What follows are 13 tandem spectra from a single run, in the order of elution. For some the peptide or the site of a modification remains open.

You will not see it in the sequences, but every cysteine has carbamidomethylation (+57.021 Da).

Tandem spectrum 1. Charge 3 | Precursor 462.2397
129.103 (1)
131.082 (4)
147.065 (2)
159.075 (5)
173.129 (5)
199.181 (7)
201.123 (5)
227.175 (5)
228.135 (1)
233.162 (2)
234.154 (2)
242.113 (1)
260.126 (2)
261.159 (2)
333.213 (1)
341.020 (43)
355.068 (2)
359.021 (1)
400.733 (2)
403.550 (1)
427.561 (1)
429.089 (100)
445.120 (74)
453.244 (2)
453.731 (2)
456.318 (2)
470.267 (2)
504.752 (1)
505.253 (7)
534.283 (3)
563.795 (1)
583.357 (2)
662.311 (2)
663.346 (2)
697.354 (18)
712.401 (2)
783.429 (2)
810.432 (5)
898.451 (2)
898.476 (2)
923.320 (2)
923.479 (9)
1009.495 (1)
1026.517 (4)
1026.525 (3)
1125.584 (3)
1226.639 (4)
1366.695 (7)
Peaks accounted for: {"333.213": "y3 +VSK", "470.267": "y4 +H", "583.357": "y5 +I", "712.401": "y6 +E", "783.429": "y7 +A", "898.451": "y8 +D", "1026.525": "y9 +Q", "1125.584": "y10 +V", "1226.639": "y11 +T", "159.075": "b2 +SA", "260.126": "b3 +T", "129.103": "y1-18", "453.244": "y4-17", "1009.495": "y9-17", "504.752": "y9-18^2", "505.253": "y9-17^2", "242.113": "b3-18", "131.082": "a2"}
Peptide matches:
- SATVQDAEIHVSK (0.90)
Share of listed intensity explained: 13%; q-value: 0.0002

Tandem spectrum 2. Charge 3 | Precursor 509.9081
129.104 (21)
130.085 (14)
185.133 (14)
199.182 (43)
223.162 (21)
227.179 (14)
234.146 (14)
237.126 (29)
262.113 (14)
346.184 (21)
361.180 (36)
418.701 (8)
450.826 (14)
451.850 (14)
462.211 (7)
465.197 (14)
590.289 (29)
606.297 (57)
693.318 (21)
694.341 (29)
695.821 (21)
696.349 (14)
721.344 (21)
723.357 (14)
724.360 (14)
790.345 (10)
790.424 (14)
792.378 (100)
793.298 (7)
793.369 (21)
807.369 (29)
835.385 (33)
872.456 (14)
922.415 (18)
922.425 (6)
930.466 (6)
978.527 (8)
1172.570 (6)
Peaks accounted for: {"346.184": "y4", "606.297": "y6 +PY", "693.318": "y7 +S", "807.369": "y8 +N", "695.821": "y13^2", "721.344": "b6", "361.180": "b6^2", "835.385": "b7 +N", "922.415": "b8 +S", "790.345": "y8-17"}
Peptide matches:
- HIDFAHNSPYGGGR (0.90)
Share of listed intensity explained: 34%; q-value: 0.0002

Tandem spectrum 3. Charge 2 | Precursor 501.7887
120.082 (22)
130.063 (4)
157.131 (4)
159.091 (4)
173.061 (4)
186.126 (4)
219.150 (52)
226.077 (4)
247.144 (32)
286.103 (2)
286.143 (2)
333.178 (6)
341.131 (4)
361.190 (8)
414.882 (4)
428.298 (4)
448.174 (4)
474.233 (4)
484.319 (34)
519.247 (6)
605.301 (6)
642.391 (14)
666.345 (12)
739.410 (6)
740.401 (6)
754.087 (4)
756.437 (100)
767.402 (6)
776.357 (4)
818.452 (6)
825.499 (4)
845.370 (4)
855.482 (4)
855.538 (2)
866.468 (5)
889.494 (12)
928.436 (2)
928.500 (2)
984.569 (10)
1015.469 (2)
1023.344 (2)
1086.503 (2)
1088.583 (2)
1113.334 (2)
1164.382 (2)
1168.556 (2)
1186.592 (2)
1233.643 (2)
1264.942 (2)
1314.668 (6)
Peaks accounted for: {"484.319": "y4", "642.391": "y6 +GT", "756.437": "y7 +N", "247.144": "b2 +FV", "361.190": "b3 +N", "519.247": "b5 +GT", "739.410": "y7-17", "219.150": "a2", "120.082": "Imm-F"}
Peptide matches:
- FVNGTPVLR (0.75)

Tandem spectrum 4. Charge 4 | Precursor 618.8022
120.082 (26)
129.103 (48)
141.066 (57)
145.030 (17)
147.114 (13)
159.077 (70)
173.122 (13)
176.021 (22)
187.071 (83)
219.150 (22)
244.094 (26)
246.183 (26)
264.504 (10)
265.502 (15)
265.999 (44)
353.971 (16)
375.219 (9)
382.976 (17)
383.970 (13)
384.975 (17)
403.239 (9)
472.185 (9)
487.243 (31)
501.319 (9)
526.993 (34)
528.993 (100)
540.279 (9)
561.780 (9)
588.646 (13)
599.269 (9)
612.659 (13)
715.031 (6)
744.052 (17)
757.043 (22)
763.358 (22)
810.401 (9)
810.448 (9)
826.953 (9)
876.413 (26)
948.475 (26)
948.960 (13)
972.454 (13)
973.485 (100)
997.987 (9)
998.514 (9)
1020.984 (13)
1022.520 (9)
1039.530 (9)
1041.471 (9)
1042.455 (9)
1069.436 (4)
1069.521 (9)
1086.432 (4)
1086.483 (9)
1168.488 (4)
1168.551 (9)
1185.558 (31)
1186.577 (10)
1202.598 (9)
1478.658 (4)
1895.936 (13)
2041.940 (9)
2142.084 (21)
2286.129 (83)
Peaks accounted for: {"147.114": "y1 +K", "246.183": "y2 +V", "375.219": "y3 +E", "763.358": "y7", "876.413": "y8 +I", "973.485": "y9 +P", "487.243": "y9^2", "1895.936": "y17", "948.475": "y17^2", "997.987": "y18^2 +V", "2142.084": "y19 +F", "2286.129": "y21 +GS", "187.071": "b2 +GE", "244.094": "b3 +G", "129.103": "y1-18", "159.077": "a2", "599.269": "internal PIDGSE", "120.082": "Imm-F"}
Peptide matches:
- GEGSFVDEHTVNVKPIDGSEEVK (0.99)
Share of listed intensity explained: 47%; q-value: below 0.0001

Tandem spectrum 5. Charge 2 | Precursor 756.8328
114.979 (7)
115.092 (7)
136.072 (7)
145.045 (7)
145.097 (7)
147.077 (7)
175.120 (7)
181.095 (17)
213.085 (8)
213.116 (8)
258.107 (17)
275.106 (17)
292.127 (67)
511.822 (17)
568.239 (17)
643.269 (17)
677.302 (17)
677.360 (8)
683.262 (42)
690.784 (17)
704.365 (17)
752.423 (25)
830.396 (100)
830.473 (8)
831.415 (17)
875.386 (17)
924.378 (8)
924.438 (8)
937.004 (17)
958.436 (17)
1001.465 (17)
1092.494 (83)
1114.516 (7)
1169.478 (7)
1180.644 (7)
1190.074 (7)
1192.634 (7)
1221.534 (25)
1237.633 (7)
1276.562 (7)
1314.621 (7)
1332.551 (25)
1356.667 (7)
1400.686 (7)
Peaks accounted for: {"175.120": "y1 +R", "830.396": "y8", "1092.494": "y10 +FD", "1221.534": "y11 +E", "292.127": "b2 +YQ", "568.239": "b4 +EF", "683.262": "b5 +D", "1332.551": "y12-17", "275.106": "b2-17", "213.085": "internal DP", "258.107": "internal QE"}
Peptide matches:
- YQEFDPESGDIGR (0.90)
Share of listed intensity explained: 53%; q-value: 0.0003

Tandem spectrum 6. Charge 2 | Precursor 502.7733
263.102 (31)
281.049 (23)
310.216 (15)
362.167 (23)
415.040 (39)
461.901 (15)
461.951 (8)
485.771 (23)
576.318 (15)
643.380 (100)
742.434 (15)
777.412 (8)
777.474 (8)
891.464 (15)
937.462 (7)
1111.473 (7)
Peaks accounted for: {"643.380": "y6", "742.434": "y7 +V", "263.102": "b2 +DF", "362.167": "b3 +V"}
Peptide matches:
- DFVPTLNAK (0.90)
Share of listed intensity explained: 48%; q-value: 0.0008

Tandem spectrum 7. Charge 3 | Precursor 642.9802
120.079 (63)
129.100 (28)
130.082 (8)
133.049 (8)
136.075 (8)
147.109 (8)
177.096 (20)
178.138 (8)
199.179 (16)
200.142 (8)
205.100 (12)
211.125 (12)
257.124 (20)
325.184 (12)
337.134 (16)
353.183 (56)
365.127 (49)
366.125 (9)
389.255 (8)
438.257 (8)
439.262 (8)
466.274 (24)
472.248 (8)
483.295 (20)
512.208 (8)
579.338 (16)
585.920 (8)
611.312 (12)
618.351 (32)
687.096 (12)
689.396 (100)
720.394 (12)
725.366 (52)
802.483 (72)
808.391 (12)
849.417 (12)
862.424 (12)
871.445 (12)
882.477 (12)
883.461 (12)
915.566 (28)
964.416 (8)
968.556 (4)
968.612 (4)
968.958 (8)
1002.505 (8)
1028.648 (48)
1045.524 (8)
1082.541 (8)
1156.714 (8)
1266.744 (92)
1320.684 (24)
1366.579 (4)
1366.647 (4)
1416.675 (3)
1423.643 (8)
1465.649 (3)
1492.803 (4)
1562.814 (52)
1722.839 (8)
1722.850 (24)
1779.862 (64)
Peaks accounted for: {"720.394": "y6", "611.312": "y10^2", "1320.684": "y11 +V", "725.366": "y12^2 +E", "1562.814": "y13 +L", "1722.839": "y14 +C", "1779.862": "y15 +G", "205.100": "b2 +FG", "365.127": "b3 +C", "1465.649": "b12-18", "337.134": "a3", "120.079": "Imm-F"}
Peptide matches:
- FGCLEVERSEEFSPLK (0.90)
Share of listed intensity explained: 29%; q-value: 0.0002
Looks chimeric with: QQLLLATQLTR (2+), giving b2 257.124, b4 483.295, y6 689.396, y7 802.483, y8 915.566, y9 1028.648, y10 1156.714

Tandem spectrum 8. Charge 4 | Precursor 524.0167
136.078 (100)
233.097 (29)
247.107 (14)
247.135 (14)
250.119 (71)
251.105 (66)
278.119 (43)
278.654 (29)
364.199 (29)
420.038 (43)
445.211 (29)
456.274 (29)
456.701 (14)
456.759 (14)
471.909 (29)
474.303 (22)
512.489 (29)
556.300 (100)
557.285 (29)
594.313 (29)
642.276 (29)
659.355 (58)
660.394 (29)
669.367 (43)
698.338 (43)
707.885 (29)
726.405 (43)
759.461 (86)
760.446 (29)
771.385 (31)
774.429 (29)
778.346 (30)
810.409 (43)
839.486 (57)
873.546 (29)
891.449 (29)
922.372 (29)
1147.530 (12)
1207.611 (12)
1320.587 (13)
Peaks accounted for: {"556.300": "y4", "278.654": "y4^2", "726.405": "y6 +GL", "839.486": "y7 +L", "278.119": "b2 +NY", "771.385": "y13-17^2", "250.119": "a2", "136.078": "Imm-Y"}
Peptide matches:
- NYEKYQEEVALGLPHFR (0.90)
Share of listed intensity explained: 32%; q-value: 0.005

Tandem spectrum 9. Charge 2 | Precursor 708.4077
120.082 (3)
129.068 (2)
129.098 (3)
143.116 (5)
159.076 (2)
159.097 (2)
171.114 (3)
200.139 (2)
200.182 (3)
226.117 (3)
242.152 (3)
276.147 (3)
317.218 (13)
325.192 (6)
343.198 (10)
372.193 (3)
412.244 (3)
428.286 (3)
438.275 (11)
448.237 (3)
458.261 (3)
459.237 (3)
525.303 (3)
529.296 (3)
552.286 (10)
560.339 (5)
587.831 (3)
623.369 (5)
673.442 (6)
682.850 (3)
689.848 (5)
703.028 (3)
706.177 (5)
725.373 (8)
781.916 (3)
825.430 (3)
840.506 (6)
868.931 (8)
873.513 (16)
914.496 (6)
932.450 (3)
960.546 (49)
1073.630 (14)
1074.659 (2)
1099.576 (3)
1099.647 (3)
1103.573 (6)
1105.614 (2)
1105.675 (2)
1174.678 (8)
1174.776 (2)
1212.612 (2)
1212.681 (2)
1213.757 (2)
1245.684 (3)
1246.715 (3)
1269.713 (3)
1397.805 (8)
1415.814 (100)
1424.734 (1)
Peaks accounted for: {"317.218": "y3 +LGK", "560.339": "y5 +KD", "873.513": "y8 +AEI", "960.546": "y9 +S", "1073.630": "y10 +I", "1174.678": "y11 +T", "587.831": "y11^2", "1245.684": "y12 +A", "623.369": "y12^2", "171.114": "b2 +GL", "242.152": "b3 +A", "343.198": "b4 +T", "1212.681": "b12", "1269.713": "b13 +G", "325.192": "b4-18", "438.275": "b5-18", "525.303": "b6-18", "725.373": "b8-18", "143.116": "a2", "1415.814": "precursor", "159.076": "internal SA"}
Peptide matches:
- GLATISAEIKDLGK (0.99)
Share of listed intensity explained: 66%; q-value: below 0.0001

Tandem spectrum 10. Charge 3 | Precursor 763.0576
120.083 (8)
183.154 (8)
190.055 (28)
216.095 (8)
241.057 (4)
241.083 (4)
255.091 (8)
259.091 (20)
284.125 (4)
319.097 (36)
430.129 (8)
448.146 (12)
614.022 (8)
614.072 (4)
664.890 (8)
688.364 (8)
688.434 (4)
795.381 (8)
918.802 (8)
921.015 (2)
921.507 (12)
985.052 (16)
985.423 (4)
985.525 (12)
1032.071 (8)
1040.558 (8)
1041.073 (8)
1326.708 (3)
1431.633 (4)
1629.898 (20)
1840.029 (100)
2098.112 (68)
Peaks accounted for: {"688.434": "y6", "1629.898": "y15", "1840.029": "y17 +PL", "985.052": "y18^2 +E", "2098.112": "y19 +E", "190.055": "b1 +[Acetyl]-M[Oxidation]", "319.097": "b2 +E", "448.146": "b3 +E", "1040.558": "y19-18^2", "430.129": "b3-18", "241.083": "internal EE-18", "259.091": "internal EE"}
Peptide matches:
- [Acetyl]-M[Oxidation]EEPLTSNVRPATDSVLTIR (0.90)
Share of listed intensity explained: 70%; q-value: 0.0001

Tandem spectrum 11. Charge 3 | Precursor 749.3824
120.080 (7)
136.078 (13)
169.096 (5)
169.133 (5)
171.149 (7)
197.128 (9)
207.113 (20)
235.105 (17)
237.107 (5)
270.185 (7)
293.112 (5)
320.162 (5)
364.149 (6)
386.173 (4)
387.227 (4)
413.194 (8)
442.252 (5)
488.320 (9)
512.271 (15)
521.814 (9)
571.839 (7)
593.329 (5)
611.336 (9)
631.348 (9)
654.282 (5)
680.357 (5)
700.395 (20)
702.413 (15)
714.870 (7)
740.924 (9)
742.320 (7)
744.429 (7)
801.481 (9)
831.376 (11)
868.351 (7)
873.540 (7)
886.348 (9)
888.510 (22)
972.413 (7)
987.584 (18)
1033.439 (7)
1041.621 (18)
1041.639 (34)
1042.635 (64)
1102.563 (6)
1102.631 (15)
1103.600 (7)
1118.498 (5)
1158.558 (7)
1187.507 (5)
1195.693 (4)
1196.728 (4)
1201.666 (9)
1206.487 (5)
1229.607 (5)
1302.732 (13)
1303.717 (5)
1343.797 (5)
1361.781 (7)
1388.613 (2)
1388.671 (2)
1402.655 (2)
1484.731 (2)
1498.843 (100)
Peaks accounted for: {"873.540": "y8", "1041.639": "y10 +PA", "571.839": "y11^2 +T", "235.105": "b2 +AY", "364.149": "b3 +E", "886.348": "b9", "1033.439": "b10 +F", "1195.693": "y12-18", "868.351": "b9-18", "1187.507": "b12-18", "207.113": "a2", "320.162": "internal FAT", "120.080": "Imm-F", "136.078": "Imm-Y"}
Peptide matches:
- AYESGSGAYFATPAVQTITALK (0.90)
Share of listed intensity explained: 21%; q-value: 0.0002

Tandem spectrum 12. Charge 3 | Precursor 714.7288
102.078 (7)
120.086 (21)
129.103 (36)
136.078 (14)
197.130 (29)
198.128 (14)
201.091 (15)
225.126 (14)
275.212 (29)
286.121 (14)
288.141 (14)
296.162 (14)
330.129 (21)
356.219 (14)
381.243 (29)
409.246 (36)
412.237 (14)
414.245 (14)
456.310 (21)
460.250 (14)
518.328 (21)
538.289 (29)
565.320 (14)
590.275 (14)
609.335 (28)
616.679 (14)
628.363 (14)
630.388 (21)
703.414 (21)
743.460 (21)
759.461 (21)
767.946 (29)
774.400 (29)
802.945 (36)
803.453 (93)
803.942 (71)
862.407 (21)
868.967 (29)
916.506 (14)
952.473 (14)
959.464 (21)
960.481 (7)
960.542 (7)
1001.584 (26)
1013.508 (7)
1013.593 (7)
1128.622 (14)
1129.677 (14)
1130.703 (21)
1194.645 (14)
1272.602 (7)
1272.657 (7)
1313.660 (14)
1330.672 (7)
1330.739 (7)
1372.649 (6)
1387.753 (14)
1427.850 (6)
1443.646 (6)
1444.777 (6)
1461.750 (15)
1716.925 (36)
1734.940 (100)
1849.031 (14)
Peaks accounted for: {"275.212": "y2 +KK", "759.461": "y6", "1001.584": "y8 +EL", "1129.677": "y9 +K", "802.945": "y13^2", "225.126": "b2 +[Gln->pyro-Glu]-QL", "296.162": "b3 +A", "409.246": "b4 +L", "538.289": "b5 +E", "609.335": "b6 +A", "1013.508": "b9 +EFQ", "129.103": "y1-18", "628.363": "y5-18", "1716.925": "y14-17", "197.130": "a2", "330.129": "internal EAE", "356.219": "internal ELL"}
Peptide matches:
- [Gln->pyro-Glu]-QLALEAEFQKELLELEKK (0.99)
Share of listed intensity explained: 30%; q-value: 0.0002

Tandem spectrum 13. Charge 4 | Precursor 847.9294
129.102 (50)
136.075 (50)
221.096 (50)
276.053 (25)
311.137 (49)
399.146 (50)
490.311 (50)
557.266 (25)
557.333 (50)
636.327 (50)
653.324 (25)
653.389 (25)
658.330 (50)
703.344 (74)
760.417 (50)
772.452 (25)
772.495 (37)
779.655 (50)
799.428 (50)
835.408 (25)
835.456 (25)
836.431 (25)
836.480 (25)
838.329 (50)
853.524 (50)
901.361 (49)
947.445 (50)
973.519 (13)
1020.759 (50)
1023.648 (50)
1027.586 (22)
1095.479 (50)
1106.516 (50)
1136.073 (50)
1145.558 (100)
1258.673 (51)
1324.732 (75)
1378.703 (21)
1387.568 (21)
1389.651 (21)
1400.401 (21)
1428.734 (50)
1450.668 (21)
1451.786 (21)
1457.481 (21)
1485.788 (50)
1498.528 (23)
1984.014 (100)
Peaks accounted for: {"490.311": "y4", "853.524": "y7 +HIL", "1324.732": "y11", "1984.014": "y17", "557.333": "b5", "835.408": "b7 +YD", "1145.558": "b9 +YF", "703.344": "b11^2 +LF", "129.102": "y1-18", "136.075": "Imm-Y"}
Peptide matches:
- KLLDSYDYFLFDCDGVLWLGDHILPFVK (0.90)
Share of listed intensity explained: 31%; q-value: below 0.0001

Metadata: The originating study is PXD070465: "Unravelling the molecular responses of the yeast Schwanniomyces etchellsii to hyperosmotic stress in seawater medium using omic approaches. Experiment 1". The sample: organism: Schwanniomyces etchellsii; strain: CECT 11406; material: yeast cells. Proteins were subjected to digestion with trypsin. The measurements were made on TripleTOF 6600+.